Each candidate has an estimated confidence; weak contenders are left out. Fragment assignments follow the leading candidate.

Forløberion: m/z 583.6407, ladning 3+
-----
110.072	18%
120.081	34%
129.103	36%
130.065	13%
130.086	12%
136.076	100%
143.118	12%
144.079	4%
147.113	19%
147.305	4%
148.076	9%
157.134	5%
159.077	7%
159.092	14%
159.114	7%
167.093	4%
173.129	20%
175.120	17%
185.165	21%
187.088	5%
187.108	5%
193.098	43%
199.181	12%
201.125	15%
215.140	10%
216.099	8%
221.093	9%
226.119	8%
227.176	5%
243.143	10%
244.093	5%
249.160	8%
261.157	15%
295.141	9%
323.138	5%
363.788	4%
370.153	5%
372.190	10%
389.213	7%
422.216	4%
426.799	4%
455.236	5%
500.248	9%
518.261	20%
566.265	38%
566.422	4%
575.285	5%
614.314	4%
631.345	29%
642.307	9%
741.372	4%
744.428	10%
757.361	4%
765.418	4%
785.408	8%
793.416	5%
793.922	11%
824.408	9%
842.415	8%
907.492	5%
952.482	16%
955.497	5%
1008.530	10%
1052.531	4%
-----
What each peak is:
  110.07 H immonium
  129.10 y1-H2O
  130.09 y1-NH3
  136.08 Y immonium
  147.11 y1
  173.13 int VT-CO
  193.10 a2
  199.18 int LI-CO
  201.13 int VT
  221.09 b2
  227.18 int LI
  261.16 y2
  372.19 y3-NH3
  389.21 y3
  422.22 int LNH[Carbamidomethyl]
  500.25 y4-H2O
  518.26 y4
  614.31 y5-NH3
  631.35 y5
  642.31 b5
  741.37 b6
  744.43 y6
  793.42 y13²⁺
  824.41 b7-H2O
  842.42 b7
  907.49 y7
  1008.53 y8
Call: YGLNH[Carbamidomethyl]VTYLIEQNK (more likely than not); alternatively [Carbamidomethyl]-YGLNHVTYLIEQNK (less likely)
Too few site-determining ions to place the modification firmly.
Measured neutral mass: 1747.900 Da

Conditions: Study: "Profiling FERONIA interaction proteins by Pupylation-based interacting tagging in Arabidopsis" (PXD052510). This sample is of Arabidopsis thaliana origin. Experimental condition: strain: Col-0; extract: anti-FLAG immunoprecipitation of pupylated proteins. Cleavage enzyme: trypsin. The instrument in this experiment was Orbitrap Fusion Lumos; ions were fragmented by HCD.